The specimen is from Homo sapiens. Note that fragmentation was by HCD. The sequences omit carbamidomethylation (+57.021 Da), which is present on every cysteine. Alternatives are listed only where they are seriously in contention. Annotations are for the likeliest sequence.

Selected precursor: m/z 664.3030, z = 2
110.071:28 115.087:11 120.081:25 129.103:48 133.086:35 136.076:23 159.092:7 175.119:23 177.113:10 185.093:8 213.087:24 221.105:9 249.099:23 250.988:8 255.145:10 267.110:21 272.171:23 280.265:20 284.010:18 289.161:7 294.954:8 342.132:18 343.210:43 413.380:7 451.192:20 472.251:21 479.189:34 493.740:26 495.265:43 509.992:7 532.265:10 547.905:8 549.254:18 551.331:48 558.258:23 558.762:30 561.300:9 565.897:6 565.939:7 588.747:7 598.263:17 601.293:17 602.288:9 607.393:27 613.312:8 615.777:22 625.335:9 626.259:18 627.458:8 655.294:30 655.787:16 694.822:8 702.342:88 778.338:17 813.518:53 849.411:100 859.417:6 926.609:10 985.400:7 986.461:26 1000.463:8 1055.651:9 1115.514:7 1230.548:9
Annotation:
| m/z | ion |
|---|---|
| 175.119 | y(1) +R |
| 272.171 | y(2) +P |
| 343.210 | y(3) +A |
| 472.251 | y(4) +E |
| 601.293 | y(5) +E |
| 702.342 | y(6) +T |
| 849.411 | y(7) +F |
| 986.461 | y(8) +H |
| 493.740 | y(8)^2 |
| 1115.514 | y(9) +E |
| 558.258 | y(9)^2 |
| 1230.548 | y(10) +D |
| 615.777 | y(10)^2 |
| 213.087 | b(2) +PD |
| 342.132 | b(3) +E |
| 479.189 | b(4) +H |
| 626.259 | b(5) +F |
| 985.400 | b(8) +TEE |
| 255.145 | y(2)-NH3 |
| 549.254 | y(9)-H2O^2 |
| 185.093 | a(2) |
| 451.192 | a(4) |
| 598.263 | a(5) |
| 655.294 | precursor-H2O^2 |
| 655.787 | precursor-NH3^2 |
| 249.099 | internal EH-H2O |
| 267.110 | internal EH |
| 110.071 | immonium H |
| 120.081 | immonium F |
| 558.762 | y(9)^2 M+1 |
Assignment: PDEHFTEEAPR
Estimated probability: 0.99
Not ruled out: none
Monoisotopic mass: 1326.5840 Da
Cleavages seen: 10 of 10
Observed mass: 1326.591 Da
Residues whose order the peaks leave open: none